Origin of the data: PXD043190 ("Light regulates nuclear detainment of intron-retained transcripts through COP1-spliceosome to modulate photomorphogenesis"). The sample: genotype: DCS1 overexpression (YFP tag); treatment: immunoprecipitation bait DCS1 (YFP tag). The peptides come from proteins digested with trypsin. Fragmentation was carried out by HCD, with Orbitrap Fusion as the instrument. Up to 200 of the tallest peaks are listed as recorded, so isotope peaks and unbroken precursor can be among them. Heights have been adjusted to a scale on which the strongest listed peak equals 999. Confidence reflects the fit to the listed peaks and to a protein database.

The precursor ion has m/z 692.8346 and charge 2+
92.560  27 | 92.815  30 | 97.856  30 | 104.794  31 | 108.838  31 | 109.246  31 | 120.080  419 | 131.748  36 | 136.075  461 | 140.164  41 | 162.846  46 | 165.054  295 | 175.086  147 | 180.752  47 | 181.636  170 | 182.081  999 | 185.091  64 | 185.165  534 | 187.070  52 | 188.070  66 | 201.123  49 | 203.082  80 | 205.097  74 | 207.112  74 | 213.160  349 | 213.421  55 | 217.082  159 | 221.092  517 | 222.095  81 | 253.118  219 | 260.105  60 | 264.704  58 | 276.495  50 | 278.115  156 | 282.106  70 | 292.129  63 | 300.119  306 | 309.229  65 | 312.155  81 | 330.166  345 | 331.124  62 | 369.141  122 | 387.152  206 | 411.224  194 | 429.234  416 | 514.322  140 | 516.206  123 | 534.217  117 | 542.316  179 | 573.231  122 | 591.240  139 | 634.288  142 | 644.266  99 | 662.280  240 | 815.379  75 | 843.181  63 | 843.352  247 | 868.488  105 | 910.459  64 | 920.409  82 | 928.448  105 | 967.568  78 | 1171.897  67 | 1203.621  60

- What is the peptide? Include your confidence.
  VISELPSDSFGAY 99%

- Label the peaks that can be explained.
  y1: 182.081
y2: 253.118
y8: 843.352
b2: 213.160
b4: 429.234
b5: 542.316
y3-H2O: 292.129
b4-H2O: 411.224
b9-H2O: 910.459
a2: 185.165
a5: 514.322
int(PS): 185.091
int(IS): 201.123
int(FG): 205.097
int(SE): 217.082
int(PSD-H2O): 282.106
int(PSD): 300.119
int(ISE-H2O): 312.155
int(ISE): 330.166
int(PSDS): 387.152
int(PSDSF): 534.217
int(PSDSFG): 591.240
imm(F): 120.080
imm(Y): 136.075

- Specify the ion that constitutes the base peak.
  The ion y1 accounts for m/z 182.081: the last residue (Y), charge 1+.

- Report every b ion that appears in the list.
  b2, b4 and b5.

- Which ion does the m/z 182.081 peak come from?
  m/z 182.081 is assigned as y1, that is, the last residue (Y), charge 1+.